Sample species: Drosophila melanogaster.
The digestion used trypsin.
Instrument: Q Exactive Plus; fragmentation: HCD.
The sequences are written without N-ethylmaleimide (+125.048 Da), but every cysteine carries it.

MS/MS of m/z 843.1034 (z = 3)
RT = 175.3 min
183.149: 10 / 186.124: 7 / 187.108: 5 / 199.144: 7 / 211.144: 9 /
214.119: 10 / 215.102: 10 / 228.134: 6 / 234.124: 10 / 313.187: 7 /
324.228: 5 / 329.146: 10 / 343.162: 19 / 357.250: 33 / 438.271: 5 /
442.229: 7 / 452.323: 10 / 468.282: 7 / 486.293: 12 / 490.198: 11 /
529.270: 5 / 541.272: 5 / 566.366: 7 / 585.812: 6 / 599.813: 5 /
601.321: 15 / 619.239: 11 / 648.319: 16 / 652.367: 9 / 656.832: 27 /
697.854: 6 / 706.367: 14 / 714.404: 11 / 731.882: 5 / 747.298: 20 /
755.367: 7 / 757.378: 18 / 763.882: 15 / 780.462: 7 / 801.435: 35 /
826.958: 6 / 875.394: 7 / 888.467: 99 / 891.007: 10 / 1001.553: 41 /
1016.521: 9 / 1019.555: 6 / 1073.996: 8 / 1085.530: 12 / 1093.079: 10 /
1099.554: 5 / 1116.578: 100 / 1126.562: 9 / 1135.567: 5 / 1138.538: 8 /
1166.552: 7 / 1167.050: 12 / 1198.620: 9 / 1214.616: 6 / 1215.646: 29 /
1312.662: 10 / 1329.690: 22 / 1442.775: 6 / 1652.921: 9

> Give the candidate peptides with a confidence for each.
VDQM[Oxidation]EQKPLLNVDISSLDEPIK, near certain, 99%

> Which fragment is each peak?
1116.58 y10 | 888.47 y8 | 1001.55 y9 | 801.44 y7 | 357.25 y3 | 1215.65 y11 | 656.83 b11²⁺ | 1329.69 y12 | 747.30 b6 | 343.16 b3 | 648.32 b11-NH3²⁺ | 601.32 y5 | 763.88 b13²⁺ | 706.37 b12²⁺ | 1085.53 b9 | 486.29 y4 | 490.20 b4 | 619.24 b5 | 714.40 y6 | 214.12 int NV | 891.01 y16²⁺ | 1093.08 y19²⁺ | 183.15 int PL-CO | 215.10 b2 | 329.15 int NVD | 1312.66 b11 | 452.32 int KPLL | 1652.92 y15 | 211.14 int PL | 1198.62 b10 | 652.37 int PLLNVD | 755.37 b13-NH3²⁺ | 442.23 int LNVD | 186.12 int NV-CO | 875.39 b7 | 468.28 y4-H2O | 228.13 int LN | 1442.78 y13 | 1214.62 y21²⁺ | 826.96 y15²⁺ | 1019.56 y18²⁺ | 697.85 b12-NH3²⁺ | 599.81 b10²⁺ | 324.23 int PLL | 438.27 int PLLN | 1099.55 y10-NH3 | 187.11 a2

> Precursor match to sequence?
Theoretical m/z 843.1035; mass error -0.1 ppm.

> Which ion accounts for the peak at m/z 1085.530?
m/z 1085.530: b9, the first 9 residues (VDQMEQKPL), charge 1+.

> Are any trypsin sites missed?
No.